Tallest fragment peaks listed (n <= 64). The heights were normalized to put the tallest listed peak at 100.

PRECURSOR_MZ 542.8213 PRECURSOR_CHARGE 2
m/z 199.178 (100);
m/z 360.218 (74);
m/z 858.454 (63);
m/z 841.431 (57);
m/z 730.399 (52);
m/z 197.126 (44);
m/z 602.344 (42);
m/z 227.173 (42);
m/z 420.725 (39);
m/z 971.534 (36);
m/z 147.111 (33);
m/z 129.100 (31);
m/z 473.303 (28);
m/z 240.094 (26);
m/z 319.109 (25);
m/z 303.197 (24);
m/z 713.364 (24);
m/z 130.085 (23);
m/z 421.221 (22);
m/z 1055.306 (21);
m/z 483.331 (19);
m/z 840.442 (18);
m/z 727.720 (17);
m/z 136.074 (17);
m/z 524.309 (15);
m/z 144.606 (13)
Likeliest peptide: ILQQEIGGVK [0.99]
Modified residues: none
Molecular formula: C48H85N13O15
Calculated monoisotopic mass: 1083.6288 Da
Explained intensity: 78%
Backbone bonds with an ion: 8 of 9
Neutral mass: 1083.628 Da
Peak assignments: 199.18 a2 | 360.22 y4 | 858.45 y8 | 841.43 y8-NH3 | 730.40 y7 | 602.34 y6 | 227.17 b2 | 420.73 y8-H2O++ | 971.53 y9 | 147.11 y1 | 129.10 y1-H2O | 473.30 y5 | 303.20 y3 | 713.36 y7-NH3 | 130.09 y1-NH3 | 421.22 y8-NH3++ | 840.44 y8-H2O

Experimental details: Conditions of this sample: organism: Nicotiana benthamiana. Proteins were digested with trypsin. Setup: Orbitrap Exploris 480, HCD.